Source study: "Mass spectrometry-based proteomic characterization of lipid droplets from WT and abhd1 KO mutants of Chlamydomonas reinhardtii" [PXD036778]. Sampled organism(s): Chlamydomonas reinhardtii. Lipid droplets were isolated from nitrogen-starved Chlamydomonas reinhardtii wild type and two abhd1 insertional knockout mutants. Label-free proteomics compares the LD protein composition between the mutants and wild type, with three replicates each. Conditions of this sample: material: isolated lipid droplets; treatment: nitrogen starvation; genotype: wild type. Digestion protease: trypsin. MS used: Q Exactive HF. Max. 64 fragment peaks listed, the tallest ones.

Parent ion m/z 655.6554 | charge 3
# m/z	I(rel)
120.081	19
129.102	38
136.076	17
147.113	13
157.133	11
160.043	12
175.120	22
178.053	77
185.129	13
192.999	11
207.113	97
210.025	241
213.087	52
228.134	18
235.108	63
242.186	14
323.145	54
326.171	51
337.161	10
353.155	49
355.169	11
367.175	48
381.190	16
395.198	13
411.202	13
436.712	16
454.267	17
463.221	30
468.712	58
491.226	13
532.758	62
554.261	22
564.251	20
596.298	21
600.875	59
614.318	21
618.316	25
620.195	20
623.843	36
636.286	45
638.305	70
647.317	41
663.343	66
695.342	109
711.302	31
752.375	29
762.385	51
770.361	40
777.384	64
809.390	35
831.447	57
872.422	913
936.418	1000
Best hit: SFLNNPDLKPQM[Oxidation]NSSTR
Match confidence: 99%
Alternative assignments: -
Monoisotopic mass: 1963.9422 Da | Precursor mass error: +1.1 ppm | Backbone bonds with an ion: 8 of 16 | Residues the ladder does not order: S1-F2, P6-L8, P10-Q11, M12-T16
Fragment ions:
175.120: y1
711.302: y6
936.418: y8
468.712: y8²⁺
532.758: y9²⁺
695.342: y12²⁺
752.375: y13²⁺
809.390: y14²⁺
235.108: b2
872.422: y8-CH4SO
436.712: y8-CH4SO²⁺
638.305: y11-NH3²⁺
663.343: y12-CH4SO²⁺
777.384: y14-CH4SO²⁺
770.361: b7-H2O
207.113: a2
213.087: internal PD
228.134: internal LN
242.186: internal LK
326.171: internal PDL
454.267: internal PDLK
120.081: imm F